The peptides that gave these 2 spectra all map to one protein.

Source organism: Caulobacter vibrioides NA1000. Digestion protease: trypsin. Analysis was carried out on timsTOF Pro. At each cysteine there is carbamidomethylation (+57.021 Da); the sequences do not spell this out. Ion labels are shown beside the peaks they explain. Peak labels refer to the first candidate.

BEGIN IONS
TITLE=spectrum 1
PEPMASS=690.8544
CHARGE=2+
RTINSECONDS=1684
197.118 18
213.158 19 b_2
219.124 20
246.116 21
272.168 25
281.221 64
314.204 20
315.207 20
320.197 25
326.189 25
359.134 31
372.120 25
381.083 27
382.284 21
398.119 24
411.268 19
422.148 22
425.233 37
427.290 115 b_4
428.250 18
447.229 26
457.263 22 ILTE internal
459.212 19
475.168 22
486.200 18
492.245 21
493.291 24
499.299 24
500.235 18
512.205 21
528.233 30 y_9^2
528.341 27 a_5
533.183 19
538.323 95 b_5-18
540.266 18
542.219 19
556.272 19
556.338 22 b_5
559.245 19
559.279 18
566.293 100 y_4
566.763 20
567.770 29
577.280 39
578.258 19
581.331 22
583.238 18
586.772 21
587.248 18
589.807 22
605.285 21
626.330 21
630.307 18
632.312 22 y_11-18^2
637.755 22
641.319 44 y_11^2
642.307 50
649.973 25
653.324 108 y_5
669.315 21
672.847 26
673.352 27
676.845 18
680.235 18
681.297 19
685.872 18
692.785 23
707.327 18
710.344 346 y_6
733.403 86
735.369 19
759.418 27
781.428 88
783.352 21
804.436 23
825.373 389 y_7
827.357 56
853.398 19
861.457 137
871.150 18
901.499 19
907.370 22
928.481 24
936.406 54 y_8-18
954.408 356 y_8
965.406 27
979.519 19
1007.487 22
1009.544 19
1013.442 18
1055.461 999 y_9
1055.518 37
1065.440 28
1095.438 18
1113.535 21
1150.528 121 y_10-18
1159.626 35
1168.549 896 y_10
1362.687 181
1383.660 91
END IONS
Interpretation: VILTEDGSYVER - confident, 99%

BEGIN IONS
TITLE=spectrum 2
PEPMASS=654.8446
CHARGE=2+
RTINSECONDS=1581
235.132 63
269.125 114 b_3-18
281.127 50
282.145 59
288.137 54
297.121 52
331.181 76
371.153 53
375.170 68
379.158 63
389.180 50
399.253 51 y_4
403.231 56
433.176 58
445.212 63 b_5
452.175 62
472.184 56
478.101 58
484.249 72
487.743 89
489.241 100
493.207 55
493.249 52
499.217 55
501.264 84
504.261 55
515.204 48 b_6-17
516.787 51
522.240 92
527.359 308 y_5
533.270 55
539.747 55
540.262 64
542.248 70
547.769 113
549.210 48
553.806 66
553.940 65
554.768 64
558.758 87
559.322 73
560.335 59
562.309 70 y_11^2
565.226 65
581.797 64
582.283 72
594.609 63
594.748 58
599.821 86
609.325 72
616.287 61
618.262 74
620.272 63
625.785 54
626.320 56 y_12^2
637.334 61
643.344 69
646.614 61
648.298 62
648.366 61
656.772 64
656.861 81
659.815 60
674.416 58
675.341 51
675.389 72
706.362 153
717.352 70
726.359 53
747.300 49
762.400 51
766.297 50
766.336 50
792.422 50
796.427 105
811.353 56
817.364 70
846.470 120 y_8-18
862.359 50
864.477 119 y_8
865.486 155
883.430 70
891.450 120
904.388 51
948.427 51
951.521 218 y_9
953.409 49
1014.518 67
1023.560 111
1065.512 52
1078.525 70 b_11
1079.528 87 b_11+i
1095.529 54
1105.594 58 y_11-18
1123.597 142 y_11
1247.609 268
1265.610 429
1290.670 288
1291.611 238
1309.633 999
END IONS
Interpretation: GQTASSSYKPAVL - confident, 99%

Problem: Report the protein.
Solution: Elongation factor P (efp, B8H1A0).

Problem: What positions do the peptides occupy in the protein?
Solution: GQTASSSYKPAVL (143-155), VILTEDGSYVER (174-185).

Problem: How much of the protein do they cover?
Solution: 25 of 188 amino acid residues (13%).